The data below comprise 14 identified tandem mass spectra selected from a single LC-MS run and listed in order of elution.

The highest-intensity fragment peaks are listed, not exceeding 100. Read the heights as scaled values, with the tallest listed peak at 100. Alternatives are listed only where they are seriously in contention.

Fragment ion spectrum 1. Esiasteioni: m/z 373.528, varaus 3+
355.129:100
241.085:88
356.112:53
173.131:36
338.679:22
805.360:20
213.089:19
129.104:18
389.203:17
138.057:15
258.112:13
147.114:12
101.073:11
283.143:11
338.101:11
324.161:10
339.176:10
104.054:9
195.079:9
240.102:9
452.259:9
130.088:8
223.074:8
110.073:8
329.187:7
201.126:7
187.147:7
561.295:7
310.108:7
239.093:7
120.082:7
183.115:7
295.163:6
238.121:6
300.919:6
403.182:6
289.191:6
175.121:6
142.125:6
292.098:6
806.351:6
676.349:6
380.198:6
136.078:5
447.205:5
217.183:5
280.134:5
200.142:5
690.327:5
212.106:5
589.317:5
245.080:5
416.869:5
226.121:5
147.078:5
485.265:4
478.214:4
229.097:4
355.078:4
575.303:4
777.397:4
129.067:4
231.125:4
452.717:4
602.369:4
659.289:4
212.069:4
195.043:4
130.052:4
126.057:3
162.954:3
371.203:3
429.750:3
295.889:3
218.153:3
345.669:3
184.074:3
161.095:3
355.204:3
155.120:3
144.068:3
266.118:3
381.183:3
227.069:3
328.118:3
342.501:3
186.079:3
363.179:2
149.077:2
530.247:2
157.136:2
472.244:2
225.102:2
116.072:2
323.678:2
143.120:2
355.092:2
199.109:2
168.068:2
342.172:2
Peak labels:
147.114 y1 +K
218.153 y2 +A
183.115 y3²⁺ +F
452.259 y4 +S
589.317 y5 +H
295.163 y5²⁺
676.349 y6 +S
338.679 y6²⁺
777.397 y7 +T
389.203 y7²⁺
229.097 b2 +NN
129.104 y1-H2O
130.088 y1-NH3
200.142 y2-H2O
201.126 y2-NH3
380.198 y7-H2O²⁺
212.069 b2-NH3
110.073 immonium H
120.082 immonium F
Candidate: NNITSHSFAK
Conf.: near certain, 99%
Next best: nothing close

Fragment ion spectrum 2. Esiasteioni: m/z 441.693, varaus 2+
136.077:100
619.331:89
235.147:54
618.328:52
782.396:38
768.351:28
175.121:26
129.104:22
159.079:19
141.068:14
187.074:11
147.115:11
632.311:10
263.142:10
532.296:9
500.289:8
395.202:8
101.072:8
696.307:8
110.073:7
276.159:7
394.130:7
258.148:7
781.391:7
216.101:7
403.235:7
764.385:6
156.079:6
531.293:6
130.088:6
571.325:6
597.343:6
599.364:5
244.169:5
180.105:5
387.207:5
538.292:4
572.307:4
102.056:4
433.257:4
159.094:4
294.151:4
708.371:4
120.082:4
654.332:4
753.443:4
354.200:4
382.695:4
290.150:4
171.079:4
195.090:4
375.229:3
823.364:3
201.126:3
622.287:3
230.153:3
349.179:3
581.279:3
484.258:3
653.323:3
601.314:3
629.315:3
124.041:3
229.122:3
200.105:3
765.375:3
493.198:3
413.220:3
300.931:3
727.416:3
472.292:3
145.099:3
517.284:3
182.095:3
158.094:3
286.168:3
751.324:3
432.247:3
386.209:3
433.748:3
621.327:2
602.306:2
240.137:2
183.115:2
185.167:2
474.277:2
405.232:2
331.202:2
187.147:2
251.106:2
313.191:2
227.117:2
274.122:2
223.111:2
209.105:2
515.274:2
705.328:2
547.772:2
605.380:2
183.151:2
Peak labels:
147.115 y1 +K
294.151 y2 +M[Oxidation]
395.202 y3 +T
581.279 y4 +W
696.307 y5 +D
187.074 b2 +GE
129.104 y1-H2O
130.088 y1-NH3
230.153 y2-CH4SO
331.202 y3-CH4SO
517.284 y4-CH4SO
632.311 y5-CH4SO
159.079 a2
102.056 immonium E
159.094 immonium W
Candidate: GEDWTM[Oxidation]K
Conf.: very likely, 90%
Next best: nothing close
Further peaks fit a co-eluting peptide: VYSQLDR [z=2] - y1 175.121, b2 263.142, y2 290.150, y3 403.235, y4 531.293, y5 618.328, y6 781.391

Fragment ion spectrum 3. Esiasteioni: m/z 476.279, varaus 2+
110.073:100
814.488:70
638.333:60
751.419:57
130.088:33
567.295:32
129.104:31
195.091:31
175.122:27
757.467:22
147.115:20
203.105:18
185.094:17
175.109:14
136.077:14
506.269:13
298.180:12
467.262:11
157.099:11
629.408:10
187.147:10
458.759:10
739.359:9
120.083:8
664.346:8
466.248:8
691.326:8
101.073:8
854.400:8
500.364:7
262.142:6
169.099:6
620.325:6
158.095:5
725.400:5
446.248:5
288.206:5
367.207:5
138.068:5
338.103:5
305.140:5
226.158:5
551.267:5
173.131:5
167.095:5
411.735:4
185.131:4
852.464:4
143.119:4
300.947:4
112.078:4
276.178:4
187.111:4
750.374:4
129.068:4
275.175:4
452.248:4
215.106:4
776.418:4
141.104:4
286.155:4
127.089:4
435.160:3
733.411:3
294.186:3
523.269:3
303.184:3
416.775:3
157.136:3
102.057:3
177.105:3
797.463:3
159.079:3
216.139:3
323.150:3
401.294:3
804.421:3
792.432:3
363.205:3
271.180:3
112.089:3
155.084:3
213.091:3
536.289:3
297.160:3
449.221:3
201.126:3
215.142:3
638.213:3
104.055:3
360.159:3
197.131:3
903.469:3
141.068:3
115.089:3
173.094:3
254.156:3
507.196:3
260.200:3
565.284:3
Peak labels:
175.122 y1 +R
288.206 y2 +I
500.364 y4 +IV
565.284 b5
664.346 b6 +V
158.095 y1-NH3
271.180 y2-NH3
435.160 b4-NH3
101.073 a1
110.073 immonium H
112.089 immonium R-NH3
Candidate: QADHIVIR
Conf.: very likely, 90%
Next best: nothing close
Further peaks fit a co-eluting peptide: TTLATYQR [z=2] - b2 203.105, y2 303.184, y3 466.248, y4 567.295, y5 638.333, y6 751.419

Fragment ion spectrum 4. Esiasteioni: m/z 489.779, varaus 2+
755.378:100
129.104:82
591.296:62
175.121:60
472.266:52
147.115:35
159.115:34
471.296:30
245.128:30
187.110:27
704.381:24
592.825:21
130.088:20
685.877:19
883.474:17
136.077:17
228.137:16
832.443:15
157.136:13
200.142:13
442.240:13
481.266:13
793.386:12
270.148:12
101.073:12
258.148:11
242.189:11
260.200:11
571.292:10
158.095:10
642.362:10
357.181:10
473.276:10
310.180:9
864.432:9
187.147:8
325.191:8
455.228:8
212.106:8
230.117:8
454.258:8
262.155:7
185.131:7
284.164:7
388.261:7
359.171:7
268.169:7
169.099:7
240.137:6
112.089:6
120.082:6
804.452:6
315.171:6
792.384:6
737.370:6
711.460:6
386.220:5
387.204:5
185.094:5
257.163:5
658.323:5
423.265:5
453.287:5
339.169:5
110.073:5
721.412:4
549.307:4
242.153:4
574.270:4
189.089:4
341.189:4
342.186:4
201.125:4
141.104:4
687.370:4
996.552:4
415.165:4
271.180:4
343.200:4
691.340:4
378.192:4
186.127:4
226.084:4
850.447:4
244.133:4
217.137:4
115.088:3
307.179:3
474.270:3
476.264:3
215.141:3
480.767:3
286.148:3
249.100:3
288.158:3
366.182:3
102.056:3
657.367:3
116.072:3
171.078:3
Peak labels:
147.115 y1 +K
388.261 y3 +LQ
476.264 b4
591.296 b5 +D
704.381 b6 +L
832.443 b7 +Q
129.104 y1-H2O
130.088 y1-NH3
257.163 y2-H2O
258.148 y2-NH3
574.270 b5-NH3
804.452 a7
481.266 precursor-NH3²⁺
101.073 immonium Q
112.089 immonium R-NH3
120.082 immonium F
Candidate: RTAFDLQK
Conf.: very likely, 95%
Next best: nothing close
Further peaks fit a co-eluting peptide: VSVSTIKPSPSPDR [z=3] - y1 175.121, b2 187.110, y3 387.204, y5 571.292, y6 658.323, y7 755.378, y8 883.474

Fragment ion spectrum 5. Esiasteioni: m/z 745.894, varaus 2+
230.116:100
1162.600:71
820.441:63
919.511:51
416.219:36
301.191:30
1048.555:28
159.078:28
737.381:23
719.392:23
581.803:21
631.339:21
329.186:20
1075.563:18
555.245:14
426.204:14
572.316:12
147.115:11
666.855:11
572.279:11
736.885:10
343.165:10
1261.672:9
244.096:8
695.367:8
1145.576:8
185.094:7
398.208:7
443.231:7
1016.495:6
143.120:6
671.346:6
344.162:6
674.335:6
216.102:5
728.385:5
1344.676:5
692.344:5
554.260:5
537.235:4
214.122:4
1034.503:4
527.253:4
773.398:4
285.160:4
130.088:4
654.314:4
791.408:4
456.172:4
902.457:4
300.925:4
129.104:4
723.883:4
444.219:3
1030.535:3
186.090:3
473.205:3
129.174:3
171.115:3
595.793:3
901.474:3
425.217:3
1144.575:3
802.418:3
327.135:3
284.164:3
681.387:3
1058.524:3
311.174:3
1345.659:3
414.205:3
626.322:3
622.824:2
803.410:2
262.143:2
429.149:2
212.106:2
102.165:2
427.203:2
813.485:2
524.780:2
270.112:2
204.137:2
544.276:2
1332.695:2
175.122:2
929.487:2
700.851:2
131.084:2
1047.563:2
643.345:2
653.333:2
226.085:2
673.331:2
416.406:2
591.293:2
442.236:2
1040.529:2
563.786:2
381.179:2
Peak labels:
147.115 y1 +K
262.143 y2 +D
416.219 y4 +PG
719.392 y6 +FR
820.441 y7 +T
919.511 y8 +V
1048.555 y9 +E
524.780 y9²⁺
1162.600 y10 +N
581.803 y10²⁺
1261.672 y11 +V
631.339 y11²⁺
1332.695 y12 +A
666.855 y12²⁺
695.367 y13²⁺ +G
159.078 b2 +TG
230.116 b3 +A
329.186 b4 +V
443.231 b5 +N
572.279 b6 +E
671.346 b7 +V
1075.563 b10 +TFR
1344.676 b13 +PGD
129.104 y1-H2O
130.088 y1-NH3
398.208 y4-H2O
803.410 y7-NH3
1030.535 y9-H2O
1145.576 y10-NH3
622.824 y11-NH3²⁺
212.106 b3-H2O
311.174 b4-H2O
425.217 b5-H2O
426.204 b5-NH3
554.260 b6-H2O
555.245 b6-NH3
653.333 b7-H2O
654.314 b7-NH3
131.084 a2
301.191 a4
544.276 a6
643.345 a7
736.885 precursor-H2O²⁺
737.381 precursor-NH3²⁺
143.120 AV-CO internal
171.115 AV internal
214.122 VN internal
216.102 NE-CO internal
226.085 NE-H2O internal
244.096 NE internal
270.112 PGD internal
285.160 AVN internal
343.165 VNE internal
414.205 AVNE internal
442.236 VNEV internal
Candidate: TGAVNEVTFRPGDK
Conf.: near certain, 99%
Next best: nothing close

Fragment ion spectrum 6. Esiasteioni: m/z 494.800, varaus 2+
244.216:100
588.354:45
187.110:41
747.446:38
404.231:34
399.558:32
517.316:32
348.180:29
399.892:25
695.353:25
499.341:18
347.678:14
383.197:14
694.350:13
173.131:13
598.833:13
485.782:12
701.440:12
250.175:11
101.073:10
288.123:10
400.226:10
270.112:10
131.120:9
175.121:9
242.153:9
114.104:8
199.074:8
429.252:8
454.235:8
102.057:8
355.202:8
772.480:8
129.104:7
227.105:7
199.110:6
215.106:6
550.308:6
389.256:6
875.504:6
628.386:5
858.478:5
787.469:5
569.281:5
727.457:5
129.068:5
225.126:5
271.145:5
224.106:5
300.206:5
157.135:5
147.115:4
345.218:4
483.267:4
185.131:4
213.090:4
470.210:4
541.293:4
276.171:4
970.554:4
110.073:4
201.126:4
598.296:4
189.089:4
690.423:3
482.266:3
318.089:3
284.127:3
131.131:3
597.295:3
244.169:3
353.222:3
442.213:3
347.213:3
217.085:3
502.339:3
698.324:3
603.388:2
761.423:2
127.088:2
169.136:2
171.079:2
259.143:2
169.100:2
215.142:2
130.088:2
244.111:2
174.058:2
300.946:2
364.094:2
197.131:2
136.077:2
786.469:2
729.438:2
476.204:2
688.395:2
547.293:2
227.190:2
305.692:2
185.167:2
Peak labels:
175.121 y1 +R
276.171 y2 +T
389.256 y3 +L
502.339 y4 +I
603.388 y5 +T
690.423 y6 +S
747.446 y7 +G
875.504 y8 +Q
242.153 b2 +IQ
259.143 y2-NH3
729.438 y7-H2O
858.478 y8-NH3
429.252 y8-H2O²⁺
225.126 b2-NH3
101.073 immonium Q
Candidate: IQGSTILTR
Conf.: very likely, 90%
Next best: nothing close

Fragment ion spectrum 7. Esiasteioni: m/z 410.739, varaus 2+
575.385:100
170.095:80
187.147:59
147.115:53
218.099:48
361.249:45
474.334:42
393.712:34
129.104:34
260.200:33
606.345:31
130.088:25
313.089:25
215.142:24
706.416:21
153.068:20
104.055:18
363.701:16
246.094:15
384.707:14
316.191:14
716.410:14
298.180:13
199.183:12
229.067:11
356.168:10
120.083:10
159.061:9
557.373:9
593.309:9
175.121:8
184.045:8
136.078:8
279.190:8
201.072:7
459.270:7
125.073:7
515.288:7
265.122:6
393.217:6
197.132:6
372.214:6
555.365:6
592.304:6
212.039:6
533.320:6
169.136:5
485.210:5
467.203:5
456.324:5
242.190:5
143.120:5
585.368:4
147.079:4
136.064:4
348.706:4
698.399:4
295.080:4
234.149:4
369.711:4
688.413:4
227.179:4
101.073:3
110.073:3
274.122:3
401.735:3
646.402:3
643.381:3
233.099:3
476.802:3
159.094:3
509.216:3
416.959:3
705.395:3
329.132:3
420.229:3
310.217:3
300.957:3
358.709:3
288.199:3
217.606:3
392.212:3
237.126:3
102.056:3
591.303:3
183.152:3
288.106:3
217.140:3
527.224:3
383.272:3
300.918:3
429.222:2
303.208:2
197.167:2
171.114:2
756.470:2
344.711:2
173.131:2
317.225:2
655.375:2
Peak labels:
147.115 y1 +K
260.200 y2 +L
361.249 y3 +T
474.334 y4 +L
575.385 y5 +T
288.199 y5²⁺
246.094 b2 +NM
129.104 y1-H2O
130.088 y1-NH3
242.190 y2-H2O
456.324 y4-H2O
557.373 y5-H2O
279.190 y5-H2O²⁺
688.413 y6-H2O
344.711 y6-H2O²⁺
229.067 b2-NH3
329.132 b3-H2O
218.099 a2
401.735 precursor-H2O²⁺
298.180 TLT-H2O internal
316.191 TLT internal
104.055 immonium M
Candidate: NMTLTLK
Conf.: near certain, 99%
Next best: nothing close

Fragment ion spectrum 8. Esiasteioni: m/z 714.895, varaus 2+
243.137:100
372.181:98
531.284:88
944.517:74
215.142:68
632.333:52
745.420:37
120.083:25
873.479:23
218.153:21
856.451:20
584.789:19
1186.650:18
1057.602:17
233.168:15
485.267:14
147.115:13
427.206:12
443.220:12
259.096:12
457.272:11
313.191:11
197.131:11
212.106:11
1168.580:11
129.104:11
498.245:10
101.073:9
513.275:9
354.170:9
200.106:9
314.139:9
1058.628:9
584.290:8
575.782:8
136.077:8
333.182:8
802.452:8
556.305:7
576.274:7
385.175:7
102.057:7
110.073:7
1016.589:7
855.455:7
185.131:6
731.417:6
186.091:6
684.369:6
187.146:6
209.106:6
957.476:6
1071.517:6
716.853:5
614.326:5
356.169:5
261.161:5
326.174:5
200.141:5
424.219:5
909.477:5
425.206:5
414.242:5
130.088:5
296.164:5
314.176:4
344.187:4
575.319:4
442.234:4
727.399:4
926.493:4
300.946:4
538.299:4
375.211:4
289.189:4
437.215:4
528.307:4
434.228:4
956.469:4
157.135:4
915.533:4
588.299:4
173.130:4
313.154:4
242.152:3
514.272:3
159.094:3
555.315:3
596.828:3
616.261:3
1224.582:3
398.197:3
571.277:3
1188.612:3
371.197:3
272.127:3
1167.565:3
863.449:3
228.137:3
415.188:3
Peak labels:
147.115 y1 +K
218.153 y2 +A
333.182 y3 +D
434.228 y4 +T
531.284 y5 +P
632.333 y6 +T
745.420 y7 +L
873.479 y8 +Q
944.517 y9 +A
1057.602 y10 +I
1186.650 y11 +E
243.137 b2 +LE
372.181 b3 +E
485.267 b4 +I
556.305 b5 +A
684.369 b6 +Q
129.104 y1-H2O
130.088 y1-NH3
200.141 y2-H2O
513.275 y5-H2O
614.326 y6-H2O
856.451 y8-NH3
354.170 b3-H2O
538.299 b5-H2O
215.142 a2
344.187 a3
457.272 a4
528.307 a5
157.135 IA-CO internal
185.131 IA internal
200.106 AQ internal
242.152 QL internal
259.096 EE internal
296.164 EIA-H2O internal
313.191 IAQ internal
314.139 PTD internal
314.176 EIA internal
385.175 PTDA internal
414.242 AQLT internal
415.188 TPTD internal
442.234 EIAQ internal
443.220 EEIA internal
101.073 immonium Q
102.057 immonium E
Candidate: LEEIAQLTPTDAK
Conf.: near certain, 99%
Next best: nothing close

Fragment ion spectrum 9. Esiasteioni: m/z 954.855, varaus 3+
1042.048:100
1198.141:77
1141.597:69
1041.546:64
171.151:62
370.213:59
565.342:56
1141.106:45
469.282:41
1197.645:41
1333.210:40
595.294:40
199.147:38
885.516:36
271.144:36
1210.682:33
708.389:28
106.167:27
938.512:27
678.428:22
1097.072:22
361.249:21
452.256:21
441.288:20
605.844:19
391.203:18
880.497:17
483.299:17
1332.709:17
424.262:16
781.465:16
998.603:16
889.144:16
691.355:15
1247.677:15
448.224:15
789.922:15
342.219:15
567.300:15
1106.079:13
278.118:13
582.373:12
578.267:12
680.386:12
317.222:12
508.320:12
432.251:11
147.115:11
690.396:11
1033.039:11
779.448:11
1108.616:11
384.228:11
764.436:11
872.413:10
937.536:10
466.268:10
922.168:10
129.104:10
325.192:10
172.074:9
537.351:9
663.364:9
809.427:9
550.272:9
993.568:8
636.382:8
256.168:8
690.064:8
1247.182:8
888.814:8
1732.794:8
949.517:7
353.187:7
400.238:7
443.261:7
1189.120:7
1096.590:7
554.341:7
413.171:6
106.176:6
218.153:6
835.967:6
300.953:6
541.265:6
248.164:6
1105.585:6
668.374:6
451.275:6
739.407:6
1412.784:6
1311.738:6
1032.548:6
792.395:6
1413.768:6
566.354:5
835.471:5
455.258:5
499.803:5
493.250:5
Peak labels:
147.115 y1 +K
218.153 y2 +A
317.222 y3 +V
432.251 y4 +D
885.516 y8
443.261 y8²⁺
998.603 y9 +I
499.803 y9²⁺
1210.682 y11 +PD
605.844 y11²⁺
1311.738 y12 +T
1412.784 y13 +T
835.471 y15²⁺ +KE
1041.546 y19²⁺
1105.585 y20²⁺ +Q
1141.106 y21²⁺ +A
1197.645 y22²⁺ +I
1247.182 y23²⁺ +V
1332.709 y25²⁺ +GN
199.147 b2 +VV
256.168 b3 +G
370.213 b4 +N
469.282 b5 +V
582.373 b6 +I
781.465 b8 +AQ
129.104 y1-H2O
1096.590 y10-NH3
1032.548 y19-H2O²⁺
1033.039 y19-NH3²⁺
1097.072 y20-NH3²⁺
1189.120 y22-NH3²⁺
353.187 b4-NH3
451.275 b5-H2O
452.256 b5-NH3
565.342 b6-NH3
636.382 b7-NH3
764.436 b8-NH3
171.151 a2
342.219 a4
441.288 a5
271.144 VGN internal
384.228 GNVI internal
413.171 PEAD internal
541.265 PEADK internal
668.374 PKLDDV internal
835.967 y15²⁺+i
1042.048 y19²⁺+i
1106.079 y20²⁺+i
1198.141 y22²⁺+i
1247.677 y23²⁺+i
1333.210 y25²⁺+i
Candidate: VVGNVIAQPEADKETTPDIPKLDDVAK
Conf.: near certain, 99%
Next best: nothing close

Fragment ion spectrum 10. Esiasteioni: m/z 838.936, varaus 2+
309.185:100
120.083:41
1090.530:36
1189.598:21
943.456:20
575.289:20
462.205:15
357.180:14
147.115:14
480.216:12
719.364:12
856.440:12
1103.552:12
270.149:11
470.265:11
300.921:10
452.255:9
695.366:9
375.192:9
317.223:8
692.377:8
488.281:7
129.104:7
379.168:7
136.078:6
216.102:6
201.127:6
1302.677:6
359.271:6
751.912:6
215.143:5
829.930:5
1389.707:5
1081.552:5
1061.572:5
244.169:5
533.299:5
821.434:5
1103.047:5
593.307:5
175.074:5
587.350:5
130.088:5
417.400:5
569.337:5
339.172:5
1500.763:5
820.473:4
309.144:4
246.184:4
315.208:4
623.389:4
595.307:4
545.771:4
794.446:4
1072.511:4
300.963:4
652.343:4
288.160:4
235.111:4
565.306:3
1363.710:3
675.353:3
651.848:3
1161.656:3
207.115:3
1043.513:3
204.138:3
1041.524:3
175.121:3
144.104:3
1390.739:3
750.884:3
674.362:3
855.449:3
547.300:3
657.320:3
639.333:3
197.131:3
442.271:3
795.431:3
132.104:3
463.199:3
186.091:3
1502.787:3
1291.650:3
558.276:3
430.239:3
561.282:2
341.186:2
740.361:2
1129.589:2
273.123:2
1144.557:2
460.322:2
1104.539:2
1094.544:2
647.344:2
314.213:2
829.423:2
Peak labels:
147.115 y1 +K
317.223 y3 +GL
533.299 y5 +SE
719.364 y7 +GE
856.440 y8 +H
943.456 y9 +S
1090.530 y10 +F
545.771 y10²⁺
1189.598 y11 +V
595.307 y11²⁺
1302.677 y12 +L
651.848 y12²⁺
1389.707 y13 +S
695.366 y13²⁺
1502.787 y14 +L
751.912 y14²⁺
795.431 y15²⁺ +S
175.074 b2 +SS
288.160 b3 +L
375.192 b4 +S
488.281 b5 +L
587.350 b6 +V
821.434 b8 +FS
1144.557 b11 +HGE
129.104 y1-H2O
130.088 y1-NH3
1072.511 y10-H2O
270.149 b3-H2O
357.180 b4-H2O
470.265 b5-H2O
569.337 b6-H2O
829.930 precursor-H2O²⁺
314.213 LSL internal
120.083 immonium F
Candidate: SSLSLVFSHGESEGLK
Conf.: near certain, 99%
Next best: nothing close

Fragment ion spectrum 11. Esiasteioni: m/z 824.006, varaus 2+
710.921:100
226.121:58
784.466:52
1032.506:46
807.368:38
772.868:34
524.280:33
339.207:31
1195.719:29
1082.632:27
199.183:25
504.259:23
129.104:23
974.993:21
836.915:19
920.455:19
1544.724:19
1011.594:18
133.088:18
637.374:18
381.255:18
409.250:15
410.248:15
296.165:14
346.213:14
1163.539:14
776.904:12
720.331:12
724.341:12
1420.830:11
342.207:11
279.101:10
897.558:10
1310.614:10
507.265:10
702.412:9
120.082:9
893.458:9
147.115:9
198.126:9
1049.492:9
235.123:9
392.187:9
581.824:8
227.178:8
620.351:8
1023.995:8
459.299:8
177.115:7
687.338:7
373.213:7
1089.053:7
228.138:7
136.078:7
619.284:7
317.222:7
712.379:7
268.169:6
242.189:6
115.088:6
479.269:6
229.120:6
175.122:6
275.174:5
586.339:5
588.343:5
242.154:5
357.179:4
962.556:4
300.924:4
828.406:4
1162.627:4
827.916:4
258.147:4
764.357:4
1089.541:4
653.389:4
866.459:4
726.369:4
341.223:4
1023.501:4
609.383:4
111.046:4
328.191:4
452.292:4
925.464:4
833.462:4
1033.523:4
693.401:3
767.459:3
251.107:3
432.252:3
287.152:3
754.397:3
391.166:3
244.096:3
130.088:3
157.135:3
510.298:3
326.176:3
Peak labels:
147.115 y1 +K
275.174 y2 +Q
346.213 y3 +A
459.299 y4 +I
588.343 y5 +E
784.466 y7 +PV
897.558 y8 +L
1011.594 y9 +N
1082.632 y10 +A
1195.719 y11 +L
1420.830 y13 +PQ
710.921 y13²⁺
767.459 y14²⁺ +I
227.178 b2 +II
452.292 b4 +PQ
129.104 y1-H2O
130.088 y1-NH3
258.147 y2-NH3
653.389 y12-H2O²⁺
702.412 y13-NH3²⁺
199.183 a2
326.176 PVE internal
339.207 IPQ internal
342.207 VEI internal
410.248 PQLA internal
510.298 PVEIA internal
637.374 PQLANL internal
Candidate: IIPQLANLPVEIAQK
Conf.: near certain, 99%
Next best: nothing close

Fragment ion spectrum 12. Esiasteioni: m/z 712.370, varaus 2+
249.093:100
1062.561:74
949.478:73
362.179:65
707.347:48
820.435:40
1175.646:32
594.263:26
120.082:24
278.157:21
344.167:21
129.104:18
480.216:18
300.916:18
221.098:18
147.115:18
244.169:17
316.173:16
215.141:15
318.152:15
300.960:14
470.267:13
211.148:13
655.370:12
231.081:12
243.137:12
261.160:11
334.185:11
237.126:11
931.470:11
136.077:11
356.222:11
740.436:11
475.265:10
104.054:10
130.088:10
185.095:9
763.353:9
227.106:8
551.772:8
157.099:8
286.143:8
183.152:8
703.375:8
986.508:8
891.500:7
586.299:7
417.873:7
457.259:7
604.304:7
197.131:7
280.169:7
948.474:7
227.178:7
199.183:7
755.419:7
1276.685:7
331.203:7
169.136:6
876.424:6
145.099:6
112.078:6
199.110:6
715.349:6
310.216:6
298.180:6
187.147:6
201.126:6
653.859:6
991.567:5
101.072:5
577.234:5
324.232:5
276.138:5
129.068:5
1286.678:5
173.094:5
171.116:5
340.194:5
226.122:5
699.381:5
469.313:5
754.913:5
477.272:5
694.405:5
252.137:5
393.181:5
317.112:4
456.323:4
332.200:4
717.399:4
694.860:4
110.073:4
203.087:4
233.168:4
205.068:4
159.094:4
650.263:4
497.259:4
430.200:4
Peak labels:
147.115 y1 +K
278.157 y2 +M
393.181 y3 +D
480.216 y4 +S
594.263 y5 +N
707.347 y6 +L
820.435 y7 +I
949.478 y8 +E
1062.561 y9 +L
1175.646 y10 +L
1276.685 y11 +T
249.093 b2 +M[Oxidation]T
362.179 b3 +L
475.265 b4 +L
604.304 b5 +E
717.399 b6 +I
129.104 y1-H2O
130.088 y1-NH3
577.234 y5-NH3
931.470 y8-H2O
185.095 b2-CH4SO
231.081 b2-H2O
298.180 b3-CH4SO
344.167 b3-H2O
586.299 b5-H2O
699.381 b6-H2O
221.098 a2
334.185 a3
187.147 TL-CO internal
197.131 TL-H2O internal
199.183 LL-CO internal
215.141 TL internal
227.178 LL internal
243.137 LE internal
317.112 NSD internal
356.222 LLE internal
430.200 LNSD internal
470.267 EILN internal
104.054 immonium M
Candidate: M[Oxidation]TLLEILNSDMK
Conf.: near certain, 99%
Next best: nothing close

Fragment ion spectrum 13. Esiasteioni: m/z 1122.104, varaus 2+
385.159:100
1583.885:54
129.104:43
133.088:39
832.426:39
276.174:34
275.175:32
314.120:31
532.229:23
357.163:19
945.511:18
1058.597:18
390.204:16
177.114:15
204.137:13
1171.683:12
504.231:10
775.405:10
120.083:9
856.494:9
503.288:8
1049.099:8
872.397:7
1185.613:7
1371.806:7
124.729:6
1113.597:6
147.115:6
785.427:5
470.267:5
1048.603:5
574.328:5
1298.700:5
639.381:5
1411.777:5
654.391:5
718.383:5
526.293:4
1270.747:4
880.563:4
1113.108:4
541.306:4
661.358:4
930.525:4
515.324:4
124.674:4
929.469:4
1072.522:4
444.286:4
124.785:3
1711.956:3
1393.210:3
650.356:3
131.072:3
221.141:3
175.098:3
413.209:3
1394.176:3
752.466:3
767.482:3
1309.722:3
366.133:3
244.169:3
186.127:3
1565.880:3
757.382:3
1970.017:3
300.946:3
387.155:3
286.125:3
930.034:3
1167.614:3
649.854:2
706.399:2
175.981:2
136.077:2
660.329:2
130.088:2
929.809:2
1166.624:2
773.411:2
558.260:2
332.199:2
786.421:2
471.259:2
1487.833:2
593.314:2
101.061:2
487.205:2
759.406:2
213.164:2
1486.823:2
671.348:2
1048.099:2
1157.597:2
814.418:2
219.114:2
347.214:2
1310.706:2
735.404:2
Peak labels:
147.115 y1 +K
204.137 y2 +G
275.175 y3 +A
390.204 y4 +D
503.288 y5 +L
574.328 y6 +A
661.358 y7 +S
718.383 y8 +G
775.405 y9 +G
832.426 y10 +G
945.511 y11 +L
1058.597 y12 +L
1171.683 y13 +I
1270.747 y14 +V
1371.806 y15 +T
1486.823 y16 +D
1583.885 y17 +P
856.494 y18²⁺ +K
930.034 y19²⁺ +F
314.120 b3 +[Gln->pyro-Glu]-QMA
385.159 b4 +A
532.229 b5 +F
660.329 b6 +K
757.382 b7 +P
1072.522 b10 +DTV
1185.613 b11 +I
593.314 b11²⁺
1298.700 b12 +L
649.854 b12²⁺
1411.777 b13 +L
706.399 b13²⁺
129.104 y1-H2O
130.088 y1-NH3
186.127 y2-H2O
814.418 y10-H2O
735.404 y16-NH3²⁺
1565.880 y17-H2O
286.125 a3
357.163 a4
504.231 a5
1113.108 precursor-H2O²⁺
1113.597 precursor-NH3²⁺
213.164 VI internal
219.114 AF internal
276.174 FK internal
347.214 AFK internal
413.209 PDTV internal
526.293 PDTVI internal
639.381 PDTVIL internal
120.083 immonium F
650.356 b12²⁺+i
1487.833 y16+i
Candidate: [Gln->pyro-Glu]-QMAAFKPDTVILLGGGSALDAGK
Conf.: near certain, 99%
Next best: nothing close

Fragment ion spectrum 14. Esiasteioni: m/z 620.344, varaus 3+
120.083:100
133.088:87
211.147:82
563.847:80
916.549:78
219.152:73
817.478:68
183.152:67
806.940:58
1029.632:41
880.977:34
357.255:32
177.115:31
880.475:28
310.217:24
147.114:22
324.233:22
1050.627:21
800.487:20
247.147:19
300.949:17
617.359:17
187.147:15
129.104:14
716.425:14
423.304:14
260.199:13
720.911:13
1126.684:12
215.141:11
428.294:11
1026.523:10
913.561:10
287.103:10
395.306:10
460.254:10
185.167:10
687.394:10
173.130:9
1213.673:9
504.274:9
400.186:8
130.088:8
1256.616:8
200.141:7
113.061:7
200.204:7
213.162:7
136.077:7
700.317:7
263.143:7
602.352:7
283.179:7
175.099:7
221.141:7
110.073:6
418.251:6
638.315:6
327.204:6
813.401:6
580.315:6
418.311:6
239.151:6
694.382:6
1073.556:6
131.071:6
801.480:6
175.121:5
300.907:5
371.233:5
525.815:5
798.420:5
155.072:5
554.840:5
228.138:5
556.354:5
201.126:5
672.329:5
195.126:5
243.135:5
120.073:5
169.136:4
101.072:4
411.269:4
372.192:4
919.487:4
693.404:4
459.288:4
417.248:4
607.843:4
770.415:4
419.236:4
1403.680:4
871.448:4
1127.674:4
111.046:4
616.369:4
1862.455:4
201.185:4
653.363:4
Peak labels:
147.114 y1 +K
260.199 y2 +L
357.255 y3 +P
428.294 y4 +A
556.354 y5 +Q
687.394 y6 +M
800.487 y7 +L
913.561 y8 +L
1050.627 y9 +H
525.815 y9²⁺
720.911 y12²⁺ +NLY
806.940 y14²⁺ +GD
880.475 y15²⁺ +F
247.147 b2 +VF
129.104 y1-H2O
130.088 y1-NH3
411.269 y4-NH3
798.420 y14-NH3²⁺
219.152 a2
287.103 GDN internal
400.186 GDNL internal
101.072 immonium Q
110.073 immonium H
120.083 immonium F
136.077 immonium Y
880.977 y15²⁺+i
Candidate: VFGDNLYHLLMQAPLK
Conf.: near certain, 99%
Next best: nothing close
Further peaks fit a co-eluting peptide: LPIVTVLDELK [z=2] - b2 211.147, b3 324.233, b4 423.304, y4 504.274, y5 617.359, y6 716.425, y7 817.478, y8 916.549, y9 1029.632, y10 1126.684

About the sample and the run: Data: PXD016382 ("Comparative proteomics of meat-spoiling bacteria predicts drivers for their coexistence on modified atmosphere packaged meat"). Recorded for this sample: material: bacterial cells; medium: meat simulation medium; time: exponential growth phase. The digest was prepared with trypsin. The fragmentation method was HCD, and the measurements were made on Q Exactive HF-X.